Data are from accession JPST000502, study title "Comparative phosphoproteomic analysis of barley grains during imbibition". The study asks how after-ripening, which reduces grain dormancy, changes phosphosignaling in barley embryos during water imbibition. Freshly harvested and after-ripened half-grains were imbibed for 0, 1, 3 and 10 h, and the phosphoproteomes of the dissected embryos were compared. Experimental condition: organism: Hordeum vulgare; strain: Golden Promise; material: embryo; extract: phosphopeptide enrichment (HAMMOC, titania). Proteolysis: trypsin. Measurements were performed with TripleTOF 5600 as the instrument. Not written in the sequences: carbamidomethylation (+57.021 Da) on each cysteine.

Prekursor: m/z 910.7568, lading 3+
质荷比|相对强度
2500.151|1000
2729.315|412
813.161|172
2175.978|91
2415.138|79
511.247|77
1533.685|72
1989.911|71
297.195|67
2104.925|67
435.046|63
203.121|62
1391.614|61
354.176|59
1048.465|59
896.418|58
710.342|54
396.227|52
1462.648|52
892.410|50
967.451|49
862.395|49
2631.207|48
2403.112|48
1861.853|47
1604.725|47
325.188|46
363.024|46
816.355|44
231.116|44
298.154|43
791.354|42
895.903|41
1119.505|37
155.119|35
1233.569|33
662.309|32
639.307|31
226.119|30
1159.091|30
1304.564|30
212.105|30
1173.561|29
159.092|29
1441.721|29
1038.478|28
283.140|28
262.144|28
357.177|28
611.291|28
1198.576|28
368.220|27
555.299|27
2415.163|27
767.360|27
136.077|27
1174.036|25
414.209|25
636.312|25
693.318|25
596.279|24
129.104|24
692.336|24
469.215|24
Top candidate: VMPGGLADQAWAAASANAWAERDEDK
Estimated probability: 99%
Mods: none | Theoretical neutral mass: 2729.2504 Da | Mass error: -0.7 ppm | Bond coverage: 21 of 25 | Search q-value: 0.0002 | Measured neutral mass: 2729.249 Da | Residues the ladder does not order: G5-L6, R22-E24, D25-K26
Annotation: 129.104 is y1-H2O, 159.092 is imm(W), 203.121 is a2, 212.105 is internal PGG, 231.116 is b2, 262.144 is y2, 325.188 is internal PGGL, 357.177 is internal GLAD, 396.227 is internal PGGLA, 555.299 is b6, 662.309 is y5, 767.360 is y14²⁺, 791.354 is y6, 862.395 is y7, 895.903 is y16²⁺, 1048.465 is y8, 1119.505 is y9, 1173.561 is y22²⁺, 1233.569 is y10, 1304.564 is y11, 1391.614 is y12, 1462.648 is y13, 1533.685 is y14, 1604.725 is y15, 1861.853 is y17, 1989.911 is y18, 2104.925 is y19, 2175.978 is y20, 2403.112 is y23, 2500.151 is y24, 2631.207 is y25